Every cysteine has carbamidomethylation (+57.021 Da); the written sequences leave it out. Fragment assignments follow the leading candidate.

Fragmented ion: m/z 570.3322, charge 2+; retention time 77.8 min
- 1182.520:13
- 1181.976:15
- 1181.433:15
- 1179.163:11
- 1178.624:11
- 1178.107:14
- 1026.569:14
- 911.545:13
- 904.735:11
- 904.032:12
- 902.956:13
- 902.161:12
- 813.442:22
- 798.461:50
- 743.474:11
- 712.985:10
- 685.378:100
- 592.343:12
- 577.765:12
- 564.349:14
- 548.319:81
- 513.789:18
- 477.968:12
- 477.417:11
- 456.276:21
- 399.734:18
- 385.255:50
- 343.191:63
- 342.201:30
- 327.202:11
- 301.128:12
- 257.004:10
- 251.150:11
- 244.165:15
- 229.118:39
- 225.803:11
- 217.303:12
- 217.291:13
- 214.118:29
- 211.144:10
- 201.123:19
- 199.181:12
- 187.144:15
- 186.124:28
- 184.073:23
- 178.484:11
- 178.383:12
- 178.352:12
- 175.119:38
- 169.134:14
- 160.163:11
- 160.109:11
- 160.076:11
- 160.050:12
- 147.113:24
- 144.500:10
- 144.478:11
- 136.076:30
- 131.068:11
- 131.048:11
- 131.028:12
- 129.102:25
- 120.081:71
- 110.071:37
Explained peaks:
y5 685.38
y4 548.32
y5^2 343.19
y6 798.46
y3 385.26
b2 229.12
y1 175.12
H immonium 110.07
Y immonium 136.08
b3 342.20
y7^2 456.28
a2 201.12
y6^2 399.73
y8^2 513.79
a5 564.35
y8 1026.57
y7 911.55
HY internal 301.13
b5 592.34
LH internal 251.15
PL internal 211.14
Candidates:
- LDILHYPLR: high
PTMs: none | Chemical formula: C54H86N14O13 | Theoretical neutral mass: 1138.6499 Da | Cleavages seen: 7 of 8 | Protein's organism: Phaffia rhodozyma | Precursor neutral mass: 1138.650 Da | Stretches of unproven order: P7-L8

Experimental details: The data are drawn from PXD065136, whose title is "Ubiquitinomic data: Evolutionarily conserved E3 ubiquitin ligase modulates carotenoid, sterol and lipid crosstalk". The sample comes from Phaffia rhodozyma. Sample details: strain: CBS 6938; material: cells; time: 12 h culture; extract: K-ε-GG ubiquitin remnant peptide enrichment. The digest was prepared with trypsin. Instrument = Q Exactive HF-X; fragmentation = HCD.